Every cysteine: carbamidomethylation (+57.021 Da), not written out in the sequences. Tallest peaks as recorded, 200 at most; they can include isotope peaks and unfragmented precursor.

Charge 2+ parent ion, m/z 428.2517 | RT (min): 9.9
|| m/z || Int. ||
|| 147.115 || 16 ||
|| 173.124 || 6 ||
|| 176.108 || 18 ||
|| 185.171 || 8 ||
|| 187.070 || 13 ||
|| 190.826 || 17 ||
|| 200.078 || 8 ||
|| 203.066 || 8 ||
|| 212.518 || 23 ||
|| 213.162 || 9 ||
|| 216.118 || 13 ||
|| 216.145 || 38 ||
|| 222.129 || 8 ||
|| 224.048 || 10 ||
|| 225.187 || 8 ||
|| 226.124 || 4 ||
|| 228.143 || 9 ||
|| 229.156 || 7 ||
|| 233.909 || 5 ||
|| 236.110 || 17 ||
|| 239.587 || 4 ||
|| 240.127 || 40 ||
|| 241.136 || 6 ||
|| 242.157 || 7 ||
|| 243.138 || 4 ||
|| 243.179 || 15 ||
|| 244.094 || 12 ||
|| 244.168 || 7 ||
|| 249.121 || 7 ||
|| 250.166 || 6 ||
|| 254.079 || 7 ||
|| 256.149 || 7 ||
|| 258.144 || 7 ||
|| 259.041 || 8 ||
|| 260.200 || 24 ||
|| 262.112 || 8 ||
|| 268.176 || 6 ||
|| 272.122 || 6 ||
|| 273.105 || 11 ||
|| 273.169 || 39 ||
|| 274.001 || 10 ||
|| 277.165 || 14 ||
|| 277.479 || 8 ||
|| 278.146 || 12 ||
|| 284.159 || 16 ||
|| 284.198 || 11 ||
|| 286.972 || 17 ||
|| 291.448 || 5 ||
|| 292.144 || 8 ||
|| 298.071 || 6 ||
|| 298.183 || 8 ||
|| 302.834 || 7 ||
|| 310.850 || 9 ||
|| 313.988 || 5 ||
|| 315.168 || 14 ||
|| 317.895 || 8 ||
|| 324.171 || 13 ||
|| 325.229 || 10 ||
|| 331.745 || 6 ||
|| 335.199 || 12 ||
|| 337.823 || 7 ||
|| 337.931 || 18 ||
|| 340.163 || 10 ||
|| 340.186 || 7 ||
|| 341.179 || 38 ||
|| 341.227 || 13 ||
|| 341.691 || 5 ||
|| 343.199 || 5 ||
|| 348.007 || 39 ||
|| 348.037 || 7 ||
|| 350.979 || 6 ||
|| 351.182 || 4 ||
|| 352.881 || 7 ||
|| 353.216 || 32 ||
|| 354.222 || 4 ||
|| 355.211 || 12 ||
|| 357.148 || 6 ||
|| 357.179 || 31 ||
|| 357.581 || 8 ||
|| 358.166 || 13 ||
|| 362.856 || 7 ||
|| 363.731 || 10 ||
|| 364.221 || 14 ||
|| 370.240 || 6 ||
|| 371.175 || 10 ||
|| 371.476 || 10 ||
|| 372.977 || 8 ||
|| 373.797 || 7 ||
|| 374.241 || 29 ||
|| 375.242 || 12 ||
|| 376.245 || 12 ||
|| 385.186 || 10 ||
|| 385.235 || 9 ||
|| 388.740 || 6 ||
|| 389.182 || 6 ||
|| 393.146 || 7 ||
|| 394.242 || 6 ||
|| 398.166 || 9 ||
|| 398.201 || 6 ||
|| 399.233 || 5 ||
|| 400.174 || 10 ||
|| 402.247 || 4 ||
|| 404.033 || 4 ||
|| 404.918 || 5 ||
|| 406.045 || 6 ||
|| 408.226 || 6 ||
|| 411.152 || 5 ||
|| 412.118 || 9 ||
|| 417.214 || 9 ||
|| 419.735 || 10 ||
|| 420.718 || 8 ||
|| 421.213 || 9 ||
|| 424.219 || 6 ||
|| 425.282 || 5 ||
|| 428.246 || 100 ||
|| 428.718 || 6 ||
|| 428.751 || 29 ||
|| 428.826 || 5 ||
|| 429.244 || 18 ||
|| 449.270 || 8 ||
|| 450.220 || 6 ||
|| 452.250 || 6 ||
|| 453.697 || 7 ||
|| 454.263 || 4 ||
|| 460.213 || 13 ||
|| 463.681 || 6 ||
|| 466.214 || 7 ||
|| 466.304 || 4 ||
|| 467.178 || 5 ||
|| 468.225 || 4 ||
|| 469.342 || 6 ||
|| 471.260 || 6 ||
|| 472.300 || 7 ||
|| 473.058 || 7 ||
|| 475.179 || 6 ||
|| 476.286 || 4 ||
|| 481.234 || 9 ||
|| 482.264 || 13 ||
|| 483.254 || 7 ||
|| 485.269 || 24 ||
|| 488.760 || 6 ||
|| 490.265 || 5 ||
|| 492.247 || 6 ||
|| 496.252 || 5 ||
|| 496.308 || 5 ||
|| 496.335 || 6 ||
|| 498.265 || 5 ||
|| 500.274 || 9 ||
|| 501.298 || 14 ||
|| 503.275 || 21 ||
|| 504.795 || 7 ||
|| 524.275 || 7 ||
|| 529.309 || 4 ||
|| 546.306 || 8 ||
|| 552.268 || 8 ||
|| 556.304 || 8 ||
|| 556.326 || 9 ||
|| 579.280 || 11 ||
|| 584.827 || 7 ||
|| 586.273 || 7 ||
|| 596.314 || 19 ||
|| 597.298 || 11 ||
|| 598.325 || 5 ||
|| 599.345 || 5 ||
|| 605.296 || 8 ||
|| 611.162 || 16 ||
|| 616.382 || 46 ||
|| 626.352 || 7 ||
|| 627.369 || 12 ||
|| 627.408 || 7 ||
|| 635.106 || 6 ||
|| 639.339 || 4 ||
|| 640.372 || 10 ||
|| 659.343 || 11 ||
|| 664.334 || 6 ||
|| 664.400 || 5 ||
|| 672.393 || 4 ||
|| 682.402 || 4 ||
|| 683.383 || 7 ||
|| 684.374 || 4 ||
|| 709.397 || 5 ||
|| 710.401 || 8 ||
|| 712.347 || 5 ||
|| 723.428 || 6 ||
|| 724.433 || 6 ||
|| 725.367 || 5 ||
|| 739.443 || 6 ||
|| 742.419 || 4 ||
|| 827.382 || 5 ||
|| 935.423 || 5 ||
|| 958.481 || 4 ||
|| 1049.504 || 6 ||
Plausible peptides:
#1 [Gln->pyro-Glu]-QKLENLK, likely
Identified fragments:
  147.115 y1
  222.129 b2-H2O
  243.138 y4-H2O 2+
  260.200 y2
  325.229 a3
  353.216 b3
  354.222 b3 M+1
  363.731 y6-H2O 2+
  364.221 y6-NH3 2+
  374.241 y3
  375.242 y3 M+1
  419.735 precursor-NH3 2+
  482.264 b4
  485.269 y4-H2O
  503.275 y4
  579.280 b5-NH3
  596.314 b5
  599.345 y5-NH3
  616.382 y5
  709.397 b6

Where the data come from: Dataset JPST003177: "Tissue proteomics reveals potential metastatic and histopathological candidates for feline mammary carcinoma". The protein sample was treated with trypsin for digestion.